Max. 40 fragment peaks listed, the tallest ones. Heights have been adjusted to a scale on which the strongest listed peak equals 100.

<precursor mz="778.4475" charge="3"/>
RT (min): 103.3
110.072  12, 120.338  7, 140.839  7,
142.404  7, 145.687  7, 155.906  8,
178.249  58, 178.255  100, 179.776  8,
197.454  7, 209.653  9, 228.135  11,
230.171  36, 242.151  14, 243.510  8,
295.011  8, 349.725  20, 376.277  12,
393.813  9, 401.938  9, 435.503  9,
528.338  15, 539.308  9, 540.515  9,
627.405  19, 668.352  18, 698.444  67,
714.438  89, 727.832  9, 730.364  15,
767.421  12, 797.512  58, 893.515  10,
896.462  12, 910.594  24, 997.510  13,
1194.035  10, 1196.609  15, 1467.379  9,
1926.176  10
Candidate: [TMT6plex]-LAGGVAVIQVGAATEVEM[Dioxidation]K[TMT6plex], 90%
Elemental formula: C96[13C]8H179N23[15N]2O32S
Calculated mass: 2332.3078 Da
Error: +5.5 ppm
Backbone bonds with an ion: 12 of 18
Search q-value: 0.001
Taxon: Desulfitobacterium hafniense
Order taken from the database: L1-G4, Q9-V10, G11-A13
Matched peaks:
376.277,y1
539.308,y2
668.352,y3
767.421,y4
896.462,y5
997.510,y6
1196.609,y9
528.338,b4
627.405,b5
698.444,b6
797.512,b7
910.594,b8
228.135,internal GVA
230.171,intact tag

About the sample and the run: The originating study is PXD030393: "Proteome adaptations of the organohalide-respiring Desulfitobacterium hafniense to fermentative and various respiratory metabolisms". Organism of origin: Desulfitobacterium hafniense DCB-2. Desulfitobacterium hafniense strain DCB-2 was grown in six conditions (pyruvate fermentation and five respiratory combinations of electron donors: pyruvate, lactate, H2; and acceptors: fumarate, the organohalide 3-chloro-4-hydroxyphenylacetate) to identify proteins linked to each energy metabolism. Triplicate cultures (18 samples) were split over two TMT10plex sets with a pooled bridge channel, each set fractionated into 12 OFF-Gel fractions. Conditions of this sample: strain: DCB-2; material: cells; extract: OFF-Gel peptide fraction; fraction: 03. Cleavage enzyme: trypsin. Data were collected with HCD fragmentation on Orbitrap Fusion Lumos.